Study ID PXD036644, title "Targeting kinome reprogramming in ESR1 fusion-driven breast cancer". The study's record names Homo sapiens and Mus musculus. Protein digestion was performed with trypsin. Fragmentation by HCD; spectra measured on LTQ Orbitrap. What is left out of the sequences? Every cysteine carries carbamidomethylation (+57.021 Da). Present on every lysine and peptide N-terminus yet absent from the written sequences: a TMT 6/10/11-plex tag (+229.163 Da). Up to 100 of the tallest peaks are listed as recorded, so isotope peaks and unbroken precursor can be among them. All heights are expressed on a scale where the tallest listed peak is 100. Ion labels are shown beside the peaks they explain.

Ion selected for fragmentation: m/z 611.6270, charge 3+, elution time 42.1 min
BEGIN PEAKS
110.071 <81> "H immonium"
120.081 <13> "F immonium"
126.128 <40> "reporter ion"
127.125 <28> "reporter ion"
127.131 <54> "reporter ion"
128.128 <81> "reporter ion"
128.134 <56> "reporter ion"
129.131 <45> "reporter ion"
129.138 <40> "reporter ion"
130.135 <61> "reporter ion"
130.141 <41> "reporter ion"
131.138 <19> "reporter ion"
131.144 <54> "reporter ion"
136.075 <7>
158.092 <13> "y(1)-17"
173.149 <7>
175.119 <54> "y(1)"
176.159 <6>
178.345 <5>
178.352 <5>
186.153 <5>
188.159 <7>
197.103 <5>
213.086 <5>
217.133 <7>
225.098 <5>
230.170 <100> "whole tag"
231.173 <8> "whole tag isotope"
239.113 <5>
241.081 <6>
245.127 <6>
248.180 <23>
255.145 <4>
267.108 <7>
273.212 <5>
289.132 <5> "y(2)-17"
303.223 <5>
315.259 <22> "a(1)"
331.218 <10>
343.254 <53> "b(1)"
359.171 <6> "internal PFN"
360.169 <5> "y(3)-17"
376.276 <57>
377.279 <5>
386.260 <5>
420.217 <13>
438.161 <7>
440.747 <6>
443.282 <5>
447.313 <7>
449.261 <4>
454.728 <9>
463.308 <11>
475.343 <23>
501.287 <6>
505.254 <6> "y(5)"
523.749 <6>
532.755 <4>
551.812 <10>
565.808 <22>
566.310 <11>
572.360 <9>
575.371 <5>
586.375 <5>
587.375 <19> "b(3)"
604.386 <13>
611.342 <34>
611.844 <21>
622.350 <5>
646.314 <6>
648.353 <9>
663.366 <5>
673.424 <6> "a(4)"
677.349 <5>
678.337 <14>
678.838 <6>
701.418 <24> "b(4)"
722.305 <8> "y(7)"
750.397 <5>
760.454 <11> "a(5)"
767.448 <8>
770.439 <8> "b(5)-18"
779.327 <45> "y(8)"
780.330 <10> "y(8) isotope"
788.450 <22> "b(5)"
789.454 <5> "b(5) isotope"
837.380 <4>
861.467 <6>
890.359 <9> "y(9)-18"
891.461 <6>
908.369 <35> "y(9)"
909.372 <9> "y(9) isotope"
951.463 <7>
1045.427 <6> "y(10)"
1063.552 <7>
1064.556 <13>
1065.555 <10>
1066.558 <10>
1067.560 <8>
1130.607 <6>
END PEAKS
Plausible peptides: {"IPFNSHEGGCGAAMR": "near certain, 99%"}
PTMs: only the fixed ones; Elemental formula: C74[13C]4H122N23[15N]O23S2; Calculated mass: 1831.8661 Da; Explained intensity: 66%; Backbone bonds with an ion: 9 of 14; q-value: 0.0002; Observed mass: 1831.859 Da; Residues the ladder does not order: P2-F3, G9-C10, G11-M14